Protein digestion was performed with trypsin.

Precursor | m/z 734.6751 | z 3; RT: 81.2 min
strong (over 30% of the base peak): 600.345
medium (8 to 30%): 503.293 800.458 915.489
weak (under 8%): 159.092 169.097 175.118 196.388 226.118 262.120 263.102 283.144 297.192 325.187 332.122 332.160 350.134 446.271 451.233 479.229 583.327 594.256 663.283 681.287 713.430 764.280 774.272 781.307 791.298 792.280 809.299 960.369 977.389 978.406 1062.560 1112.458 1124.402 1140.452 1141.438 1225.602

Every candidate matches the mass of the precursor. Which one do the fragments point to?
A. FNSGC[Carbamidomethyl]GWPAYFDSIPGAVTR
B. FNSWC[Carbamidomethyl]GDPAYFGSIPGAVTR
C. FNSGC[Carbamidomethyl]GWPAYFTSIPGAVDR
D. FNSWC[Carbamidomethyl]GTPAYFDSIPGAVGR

A

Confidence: secure
Peak identities: y1 +R at 175.118; y4 +AVT at 446.271; y5 +G at 503.293; y6 +P at 600.345; y7 +I at 713.430; y8 +S at 800.458; y9 +D at 915.489; y10 +F at 1062.560; y11 +Y at 1225.602; b2 +FN at 262.120; b7 at 809.299; b9 +PA at 977.389; b10 +Y at 1140.452; y6-NH3 at 583.327; b3-NH3 at 332.122; b7-H2O at 791.298; b7-NH3 at 792.280; b9-NH3 at 960.369; a7 at 781.307; a10 at 1112.458; int PA at 169.097; int PGA at 226.118; int FD at 263.102; int PGAV at 325.187; int PAY at 332.160; int FDS at 350.134; int PAYF at 479.229; int PAYFD at 594.256; int PAYFDS at 681.287; immonium W at 159.092